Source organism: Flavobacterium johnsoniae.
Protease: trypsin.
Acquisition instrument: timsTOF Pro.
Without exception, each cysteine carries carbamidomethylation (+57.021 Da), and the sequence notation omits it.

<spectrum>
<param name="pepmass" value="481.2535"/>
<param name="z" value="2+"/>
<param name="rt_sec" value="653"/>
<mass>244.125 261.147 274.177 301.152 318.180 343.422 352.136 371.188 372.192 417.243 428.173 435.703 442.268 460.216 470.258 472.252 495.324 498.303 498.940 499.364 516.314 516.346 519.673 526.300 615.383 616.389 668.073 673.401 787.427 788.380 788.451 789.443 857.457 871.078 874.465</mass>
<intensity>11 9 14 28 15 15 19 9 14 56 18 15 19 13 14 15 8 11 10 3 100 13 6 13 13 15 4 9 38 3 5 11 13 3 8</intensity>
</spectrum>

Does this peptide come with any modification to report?
The answer is no.

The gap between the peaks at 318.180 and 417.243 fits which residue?
Peak-to-peak difference 99.063; matches valine (V), residue mass 99.068.

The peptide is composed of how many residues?
Its length is 10 residues.

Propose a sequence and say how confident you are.
SSDGVVVGNK (prob. 99%)

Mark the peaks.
{"y5+": 516.314, "y4+": 417.243, "y8+": 787.427, "y3-NH3+": 301.152, "b5-H2O+": 428.173, "prec-H2O++": 472.252, "y3+": 318.180, "y6+": 615.383, "y2-NH3+": 244.125, "y9+": 874.465}

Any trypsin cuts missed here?
None.